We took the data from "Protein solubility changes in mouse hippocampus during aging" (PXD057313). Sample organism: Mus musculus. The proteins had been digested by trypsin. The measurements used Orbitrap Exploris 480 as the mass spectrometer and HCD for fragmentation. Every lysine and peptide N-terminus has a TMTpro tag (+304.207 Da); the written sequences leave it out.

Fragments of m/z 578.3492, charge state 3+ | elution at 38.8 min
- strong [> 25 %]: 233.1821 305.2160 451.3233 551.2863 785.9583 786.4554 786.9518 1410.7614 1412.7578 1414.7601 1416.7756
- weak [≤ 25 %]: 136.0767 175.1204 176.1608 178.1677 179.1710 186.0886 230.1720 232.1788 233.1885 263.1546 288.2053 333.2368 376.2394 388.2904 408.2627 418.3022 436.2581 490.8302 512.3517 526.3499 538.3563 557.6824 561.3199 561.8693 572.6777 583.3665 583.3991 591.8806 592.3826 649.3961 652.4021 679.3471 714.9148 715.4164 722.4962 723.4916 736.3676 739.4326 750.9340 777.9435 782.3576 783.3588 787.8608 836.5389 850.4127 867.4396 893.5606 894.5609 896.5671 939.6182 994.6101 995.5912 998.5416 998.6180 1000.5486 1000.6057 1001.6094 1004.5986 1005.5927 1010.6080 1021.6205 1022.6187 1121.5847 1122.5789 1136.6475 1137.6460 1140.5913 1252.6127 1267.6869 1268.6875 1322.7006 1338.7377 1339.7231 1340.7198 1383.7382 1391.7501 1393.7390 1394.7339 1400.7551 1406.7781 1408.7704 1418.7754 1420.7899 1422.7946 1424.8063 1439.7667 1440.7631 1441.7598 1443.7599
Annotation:
mz,ion
451.3233,y1 +K
591.8806,y5^2
649.3961,y6^2 +D
436.2581,b1 +M
551.2863,b2 +D
679.3471,b3 +Q
736.3676,b4 +G
850.4127,b5 +N
490.8302,y3-NH3^2
583.3665,y5-NH3^2
408.2627,a1
572.6777,precursor-NH3^3
305.2160,cleaved tag
592.3826,y5^2 iso1
Candidate sequences:
#1 MDQGNKK, probability 90%
Modified residues: only the fixed ones | Calculated mass: 1732.0123 Da | Intensity explained: 15% | Protein: Protein Red (Ik, Q9Z1M8) | Location: 469-475 | Species: Mus musculus